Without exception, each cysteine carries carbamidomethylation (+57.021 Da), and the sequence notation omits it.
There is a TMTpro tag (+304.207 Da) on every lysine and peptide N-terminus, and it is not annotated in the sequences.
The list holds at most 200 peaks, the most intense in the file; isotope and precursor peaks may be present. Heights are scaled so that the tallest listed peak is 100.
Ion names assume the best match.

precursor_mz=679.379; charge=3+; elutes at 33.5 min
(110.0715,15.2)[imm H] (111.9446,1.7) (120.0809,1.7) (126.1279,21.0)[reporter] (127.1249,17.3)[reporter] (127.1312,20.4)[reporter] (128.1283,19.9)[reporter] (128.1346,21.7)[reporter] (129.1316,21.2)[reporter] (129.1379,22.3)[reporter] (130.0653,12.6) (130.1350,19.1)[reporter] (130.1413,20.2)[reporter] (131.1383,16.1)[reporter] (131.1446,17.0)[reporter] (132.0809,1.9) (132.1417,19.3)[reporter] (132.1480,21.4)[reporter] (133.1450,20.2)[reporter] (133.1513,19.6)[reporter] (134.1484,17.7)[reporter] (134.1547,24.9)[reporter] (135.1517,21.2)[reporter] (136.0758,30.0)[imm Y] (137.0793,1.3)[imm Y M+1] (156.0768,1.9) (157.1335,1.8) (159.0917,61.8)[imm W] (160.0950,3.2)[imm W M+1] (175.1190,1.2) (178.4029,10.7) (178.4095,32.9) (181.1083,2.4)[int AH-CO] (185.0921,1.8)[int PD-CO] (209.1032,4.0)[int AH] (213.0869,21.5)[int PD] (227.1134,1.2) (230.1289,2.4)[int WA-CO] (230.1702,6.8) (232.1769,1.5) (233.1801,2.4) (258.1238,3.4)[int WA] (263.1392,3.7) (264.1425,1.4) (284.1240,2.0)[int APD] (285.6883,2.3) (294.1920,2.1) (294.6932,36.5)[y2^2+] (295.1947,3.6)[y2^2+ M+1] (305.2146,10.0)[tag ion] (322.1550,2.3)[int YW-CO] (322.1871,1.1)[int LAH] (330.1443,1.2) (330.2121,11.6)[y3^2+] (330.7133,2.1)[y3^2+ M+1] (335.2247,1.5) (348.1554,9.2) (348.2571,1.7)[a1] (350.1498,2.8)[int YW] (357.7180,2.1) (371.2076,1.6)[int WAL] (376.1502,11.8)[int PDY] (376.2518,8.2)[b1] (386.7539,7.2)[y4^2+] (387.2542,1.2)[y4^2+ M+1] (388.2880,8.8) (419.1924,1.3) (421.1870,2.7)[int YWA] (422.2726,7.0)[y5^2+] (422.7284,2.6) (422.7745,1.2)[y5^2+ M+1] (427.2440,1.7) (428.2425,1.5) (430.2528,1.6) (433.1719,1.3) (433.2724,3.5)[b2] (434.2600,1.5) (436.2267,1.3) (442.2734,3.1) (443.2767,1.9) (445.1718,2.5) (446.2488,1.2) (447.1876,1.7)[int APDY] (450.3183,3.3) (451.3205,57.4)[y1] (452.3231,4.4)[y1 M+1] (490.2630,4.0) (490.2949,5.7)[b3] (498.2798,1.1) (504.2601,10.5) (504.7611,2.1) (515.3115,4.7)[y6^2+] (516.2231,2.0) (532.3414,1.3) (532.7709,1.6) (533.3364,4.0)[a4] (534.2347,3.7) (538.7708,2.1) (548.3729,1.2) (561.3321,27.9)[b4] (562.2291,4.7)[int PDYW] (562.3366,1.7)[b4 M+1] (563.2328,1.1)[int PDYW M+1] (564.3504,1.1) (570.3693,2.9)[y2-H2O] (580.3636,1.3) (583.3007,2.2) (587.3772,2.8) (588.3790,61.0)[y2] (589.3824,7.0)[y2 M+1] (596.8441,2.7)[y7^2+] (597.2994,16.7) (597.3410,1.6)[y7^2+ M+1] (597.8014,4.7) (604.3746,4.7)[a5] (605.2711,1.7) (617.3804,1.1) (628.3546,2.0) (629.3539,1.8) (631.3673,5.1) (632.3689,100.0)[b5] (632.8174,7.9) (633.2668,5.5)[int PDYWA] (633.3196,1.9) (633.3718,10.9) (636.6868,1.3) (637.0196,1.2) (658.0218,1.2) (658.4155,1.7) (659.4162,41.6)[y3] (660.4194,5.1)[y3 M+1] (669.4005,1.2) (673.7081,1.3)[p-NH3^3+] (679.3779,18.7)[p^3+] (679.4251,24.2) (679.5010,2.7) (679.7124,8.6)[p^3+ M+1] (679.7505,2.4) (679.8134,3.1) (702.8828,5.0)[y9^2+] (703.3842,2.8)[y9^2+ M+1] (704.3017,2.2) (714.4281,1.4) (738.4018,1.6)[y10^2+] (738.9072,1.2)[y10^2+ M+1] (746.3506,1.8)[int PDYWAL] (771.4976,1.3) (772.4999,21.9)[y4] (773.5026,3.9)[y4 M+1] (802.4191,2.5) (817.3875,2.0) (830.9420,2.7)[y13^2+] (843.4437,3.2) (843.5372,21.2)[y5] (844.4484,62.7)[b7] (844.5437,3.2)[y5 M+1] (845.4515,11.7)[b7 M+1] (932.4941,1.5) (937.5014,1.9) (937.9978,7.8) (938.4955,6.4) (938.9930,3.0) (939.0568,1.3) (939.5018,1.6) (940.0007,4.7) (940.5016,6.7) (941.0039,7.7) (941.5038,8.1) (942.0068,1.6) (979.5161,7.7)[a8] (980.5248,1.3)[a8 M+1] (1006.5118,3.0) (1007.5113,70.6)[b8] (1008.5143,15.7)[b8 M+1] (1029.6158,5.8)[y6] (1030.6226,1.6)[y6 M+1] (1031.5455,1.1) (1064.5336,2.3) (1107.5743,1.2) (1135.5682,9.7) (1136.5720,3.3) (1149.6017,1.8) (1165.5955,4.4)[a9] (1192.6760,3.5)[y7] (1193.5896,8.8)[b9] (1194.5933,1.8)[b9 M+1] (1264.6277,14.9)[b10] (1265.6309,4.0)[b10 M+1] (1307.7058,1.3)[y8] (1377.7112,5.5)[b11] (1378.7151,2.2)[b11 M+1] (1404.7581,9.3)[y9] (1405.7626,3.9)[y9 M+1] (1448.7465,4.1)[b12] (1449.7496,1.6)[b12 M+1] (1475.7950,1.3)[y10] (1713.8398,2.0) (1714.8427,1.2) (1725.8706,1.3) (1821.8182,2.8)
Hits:
1) AGGAAPDYWALAHK | 99%
Modifications: only the fixed ones; Theoretical neutral mass: 2035.1136 Da; Share of listed intensity explained: 78%; Cleavages seen: 13 of 13; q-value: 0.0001; Protein match: IQ motif and SEC7 domain-containing protein 1 (IQSEC1, Q6DN90); Taxon: Homo sapiens; Neutral mass: 2035.115 Da; Residues the ladder does not order: none

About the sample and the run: Sample origin: Homo sapiens. Peptides were generated by digestion with trypsin. Instrument: Orbitrap Fusion Lumos; fragmentation: HCD.